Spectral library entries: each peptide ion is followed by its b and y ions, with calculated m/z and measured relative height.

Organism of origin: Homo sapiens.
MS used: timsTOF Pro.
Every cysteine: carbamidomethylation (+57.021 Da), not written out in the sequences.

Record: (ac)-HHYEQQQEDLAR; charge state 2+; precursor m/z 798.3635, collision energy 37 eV
246.156: 965 y2; 317.136: 840 b2; 359.240: 772 y3; 474.267: 999 y4; 603.310: 409 y5; 609.242: 420 b4
731.368: 647 y6; 737.300: 488 b5; 859.427: 284 y7; 987.485: 375 y8; 993.417: 522 b7; 1116.528: 500 y9
1279.591: 272 y10; 1350.571: 749 b10; 1416.650: 715 y11

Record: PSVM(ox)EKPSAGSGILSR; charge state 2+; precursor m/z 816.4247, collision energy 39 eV
431.196: 527 b4; 545.341: 315 y5; 560.238: 612 b5; 688.333: 630 b6; 689.394: 454 y7; 760.431: 394 y8
785.386: 472 b7; 847.463: 254 y9; 872.418: 67 b8; 944.516: 999 y10; 1000.477: 182 b10; 1072.611: 230 y11
1201.654: 388 y12; 1348.689: 345 y13

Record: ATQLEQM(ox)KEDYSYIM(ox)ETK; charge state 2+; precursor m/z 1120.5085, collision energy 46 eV
377.203: 703 y3; 414.235: 436 b4; 524.238: 999 y4; 543.277: 746 b5; 637.323: 633 y5; 671.336: 774 b6
800.386: 366 y6; 887.418: 310 y7; 946.466: 141 b8; 1050.481: 450 y8; 1190.536: 295 b10; 1294.551: 338 y10
1440.631: 380 b12

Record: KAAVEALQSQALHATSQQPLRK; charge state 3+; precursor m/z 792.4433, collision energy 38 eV
271.176: 437 b3; 370.245: 356 b4; 416.298: 187 y3; 449.753: 575 b9 2+; 499.287: 999 b5; 513.351: 861 y4
513.783: 406 b10 2+; 514.796: 406 y9 2+; 549.301: 868 b11 2+; 570.325: 437 b6; 583.325: 562 y10 2+; 639.867: 487 y11 2+
641.409: 175 y5; 674.373: 549 b13 2+; 675.386: 637 y12 2+; 683.409: 562 b7; 709.891: 450 b14 2+; 739.415: 487 y13 2+
760.415: 980 b15 2+; 769.468: 306 y6; 782.931: 287 y14 2+; 811.467: 325 b8; 846.961: 350 y15 2+; 856.500: 400 y7
898.499: 462 b9; 903.503: 556 y16 2+; 931.990: 337 b18 2+; 939.021: 300 y17 2+; 957.548: 287 y8; 1003.543: 705 y18 2+
1026.558: 262 b10; 1028.585: 306 y9; 1053.077: 256 y19 2+; 1088.595: 450 y20 2+; 1097.595: 69 b11; 1115.109: 244 b21 2+
1124.114: 337 y21 2+; 1165.644: 150 y10; 1210.679: 269 b12; 1278.728: 194 y11; 1349.765: 81 y12; 1477.823: 131 y13

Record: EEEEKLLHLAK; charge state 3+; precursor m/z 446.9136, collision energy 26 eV
218.150: 377 y2; 259.092: 356 b2; 331.234: 475 y3; 347.734: 713 y6 2+; 388.135: 685 b3; 468.293: 999 y4
476.303: 531 y8 2+; 540.824: 489 y9 2+; 581.377: 168 y5; 596.814: 349 b10 2+; 605.346: 496 y10 2+; 694.461: 629 y6
822.556: 321 y7